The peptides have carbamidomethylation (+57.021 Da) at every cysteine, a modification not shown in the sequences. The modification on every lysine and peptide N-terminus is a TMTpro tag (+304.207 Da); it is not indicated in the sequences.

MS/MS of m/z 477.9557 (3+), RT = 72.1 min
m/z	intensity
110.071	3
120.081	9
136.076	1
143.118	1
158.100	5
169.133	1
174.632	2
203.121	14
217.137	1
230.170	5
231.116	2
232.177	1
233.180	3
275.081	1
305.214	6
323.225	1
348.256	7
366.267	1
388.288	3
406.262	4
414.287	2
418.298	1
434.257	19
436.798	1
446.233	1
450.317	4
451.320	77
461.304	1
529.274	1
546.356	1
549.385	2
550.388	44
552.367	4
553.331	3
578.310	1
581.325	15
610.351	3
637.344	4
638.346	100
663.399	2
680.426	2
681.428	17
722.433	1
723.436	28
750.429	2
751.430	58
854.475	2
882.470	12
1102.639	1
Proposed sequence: EFGIMVK (0.99)
Mods: only the fixed ones
Chemical formula: C54[13C]14H112N10[15N]4O16S
Intensity explained: 85%
Cleavages seen: 6 of 6
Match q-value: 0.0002
Residues the ladder does not order: none
Annotated peaks: imm. F = 120.081 | internal-MV-CO = 203.121 | internal-MV = 231.116 | whole tag = 305.214 | a1 = 406.262 | b1 = 434.257 | y1 = 451.320 | y2 = 550.388 | a2 = 553.331 | b2 = 581.325 | a3 = 610.351 | b3 = 638.346 | y3 = 681.428 | a4 = 723.436 | b4 = 751.430 | a5 = 854.475 | b5 = 882.470

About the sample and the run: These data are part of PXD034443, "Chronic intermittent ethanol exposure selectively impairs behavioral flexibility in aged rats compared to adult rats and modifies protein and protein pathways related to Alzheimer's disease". The sample was sourced from Rattus norvegicus. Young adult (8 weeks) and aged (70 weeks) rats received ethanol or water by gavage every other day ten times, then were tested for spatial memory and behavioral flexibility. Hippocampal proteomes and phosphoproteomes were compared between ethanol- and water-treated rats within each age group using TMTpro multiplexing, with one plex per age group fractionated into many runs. Conditions of this sample: material: hippocampus; time: aged (70 weeks old at start); tmt mix: ethanol gavage and water gavage rats; fraction: 11. Peptides were produced with trypsin as the protease. MS instrument: Q Exactive HF.